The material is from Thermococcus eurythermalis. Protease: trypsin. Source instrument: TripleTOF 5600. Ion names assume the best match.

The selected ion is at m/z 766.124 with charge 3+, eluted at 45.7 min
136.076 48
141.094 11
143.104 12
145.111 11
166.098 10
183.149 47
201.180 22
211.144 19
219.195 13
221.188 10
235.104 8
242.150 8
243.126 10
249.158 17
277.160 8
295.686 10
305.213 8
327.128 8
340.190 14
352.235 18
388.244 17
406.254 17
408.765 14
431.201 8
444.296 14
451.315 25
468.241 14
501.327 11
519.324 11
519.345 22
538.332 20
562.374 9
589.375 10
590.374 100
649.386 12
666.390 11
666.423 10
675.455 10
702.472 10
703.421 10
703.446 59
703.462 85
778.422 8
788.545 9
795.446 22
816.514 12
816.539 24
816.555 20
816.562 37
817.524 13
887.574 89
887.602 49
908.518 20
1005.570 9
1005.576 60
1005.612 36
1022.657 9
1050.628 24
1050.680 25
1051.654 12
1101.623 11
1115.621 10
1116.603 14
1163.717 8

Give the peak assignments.
y1 +K[iTRAQ8plex] at 451.32; y3 +QS at 666.39; y4 +E at 795.45; y5 +I at 908.52; y6 +P at 1005.58; b1 +[iTRAQ8plex]-T at 406.25; b2 +L at 519.35; b3 +A at 590.37; b4 +L at 703.46; b5 +I at 816.56; b6 +A at 887.57; b7 +Y at 1050.63; b8 +L at 1163.72; y3-NH3 at 649.39; y4-NH3 at 778.42; y7-H2O at 1115.62; y7-NH3 at 1116.60; b2-H2O at 501.33; a3 at 562.37; a5 at 788.55; int AY at 235.10; int QPIE at 468.24; immonium Y at 136.08

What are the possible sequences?
1. [iTRAQ8plex]-TLALIAYLQPIEQSK[iTRAQ8plex] - secure, 99%

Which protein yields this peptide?
Chromosome segregation and condensation protein ScpB (TEU_04240, A0A097QT10), residues 94 to 108.